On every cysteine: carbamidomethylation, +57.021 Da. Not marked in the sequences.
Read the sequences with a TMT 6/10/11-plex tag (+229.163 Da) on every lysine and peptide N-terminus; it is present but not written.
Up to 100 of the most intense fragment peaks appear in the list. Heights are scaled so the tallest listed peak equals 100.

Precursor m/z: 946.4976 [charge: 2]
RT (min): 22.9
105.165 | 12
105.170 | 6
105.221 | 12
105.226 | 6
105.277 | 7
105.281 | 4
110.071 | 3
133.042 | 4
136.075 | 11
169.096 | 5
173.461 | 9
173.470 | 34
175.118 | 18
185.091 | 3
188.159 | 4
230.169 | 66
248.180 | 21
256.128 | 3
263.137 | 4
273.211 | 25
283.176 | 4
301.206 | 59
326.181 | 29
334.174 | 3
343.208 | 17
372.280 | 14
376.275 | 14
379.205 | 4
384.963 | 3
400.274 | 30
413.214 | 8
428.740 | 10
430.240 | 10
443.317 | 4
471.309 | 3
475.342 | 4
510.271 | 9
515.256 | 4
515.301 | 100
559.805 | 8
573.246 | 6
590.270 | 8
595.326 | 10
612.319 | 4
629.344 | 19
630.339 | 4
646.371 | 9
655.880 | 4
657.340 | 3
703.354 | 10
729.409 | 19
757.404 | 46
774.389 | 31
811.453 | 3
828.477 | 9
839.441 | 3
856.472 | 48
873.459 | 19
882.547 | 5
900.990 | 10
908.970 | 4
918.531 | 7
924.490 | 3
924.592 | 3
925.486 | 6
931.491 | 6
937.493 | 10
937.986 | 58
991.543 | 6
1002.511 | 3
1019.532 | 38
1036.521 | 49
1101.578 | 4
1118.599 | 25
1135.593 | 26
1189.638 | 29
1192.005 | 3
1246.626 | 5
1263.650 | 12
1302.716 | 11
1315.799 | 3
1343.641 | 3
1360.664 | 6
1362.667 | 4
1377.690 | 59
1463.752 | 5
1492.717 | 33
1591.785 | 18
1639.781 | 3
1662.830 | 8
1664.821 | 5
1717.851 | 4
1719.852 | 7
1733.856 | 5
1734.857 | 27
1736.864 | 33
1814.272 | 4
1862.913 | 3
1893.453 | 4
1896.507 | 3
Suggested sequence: AVDNQVYVALCSPAR
Reliability: secure, 99%
Modified residues: only the fixed ones
Matched intensity: 72%
Bonds covered: 13 of 14
Residues whose order the peaks leave open: P13-A14
Fragment annotation: 515.301 is b3, 230.169 is intact tag, 1377.690 is y12, 301.206 is b1, 937.986 is precursor-NH3^2, 1036.521 is y9, 856.472 is b6, 757.404 is b5, 1019.532 is b7, 1492.717 is y13, 774.389 is y7, 400.274 is b2, 1189.638 is b9, 326.181 is y3-NH3, 1135.593 is y10, 273.211 is a1, 1118.599 is b8, 629.344 is b4, 729.409 is a5, 873.459 is y8, 1591.785 is y14, 175.118 is y1, 343.208 is y3, 372.280 is a2, 1263.650 is y11, 136.075 is imm(Y), 1302.716 is b10, 703.354 is y6, 430.240 is y4, 937.493 is precursor-H2O^2, 828.477 is a6, 590.270 is y5, 413.214 is y4-NH3, 1360.664 is y12-NH3, 991.543 is a7, 573.246 is y5-NH3, 1246.626 is y11-NH3, 169.096 is internal-PA, 263.137 is internal-VY, 133.042 is imm(C(cam)), 612.319 is b4-NH3, 1101.578 is b8-NH3, 185.091 is internal-SP, 839.441 is b6-NH3, 1002.511 is b7-NH3, 334.174 is internal-YVA, 256.128 is internal-SPA

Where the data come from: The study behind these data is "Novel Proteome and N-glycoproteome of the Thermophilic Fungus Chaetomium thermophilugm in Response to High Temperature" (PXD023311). Origin (species): Thermochaetoides thermophila. The sample: strain: CGMCC 3.17990; material: mycelium; medium: CCM medium; time: 3 days growth; temperature: 30, 50 and 55 °C mixed in one TMT set; fraction: 11. The proteins underwent trypsin digestion. Mass spectrometer: Q Exactive Plus. Fragmentation method: HCD.